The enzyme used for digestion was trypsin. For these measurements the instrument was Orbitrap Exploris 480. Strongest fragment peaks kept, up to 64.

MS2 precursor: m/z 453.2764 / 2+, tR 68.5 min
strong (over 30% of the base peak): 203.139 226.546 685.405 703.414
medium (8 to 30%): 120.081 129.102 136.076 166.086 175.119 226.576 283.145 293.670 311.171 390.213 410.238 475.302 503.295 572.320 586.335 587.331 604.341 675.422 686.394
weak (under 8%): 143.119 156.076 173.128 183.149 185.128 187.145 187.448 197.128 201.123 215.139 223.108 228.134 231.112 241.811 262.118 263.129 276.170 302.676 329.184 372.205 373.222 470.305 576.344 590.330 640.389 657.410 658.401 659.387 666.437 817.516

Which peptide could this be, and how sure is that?
KFNITVLA (0.98)

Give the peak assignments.
120.08,imm. F
173.13,internal TV-CO
185.13,y2-H2O
187.15,internal IT-CO
197.13,internal IT-H2O
201.12,internal TV
203.14,y2
215.14,internal IT
228.13,internal NI
262.12,internal FN
276.17,b2
293.67,b5-H2O²⁺
302.68,b5²⁺
311.17,internal NIT-H2O
329.18,internal NIT
372.21,b3-H2O
390.21,b3
475.30,a4
503.30,b4
586.34,b5-H2O
604.34,b5
675.42,a6
685.41,b6-H2O
703.41,b6

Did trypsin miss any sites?
Total missed: 1 (after K1).

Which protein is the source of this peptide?
Peptide ABC transporter substrate-binding protein (CBS1_06675, A0ABX5QSF3), residues 294 to 301.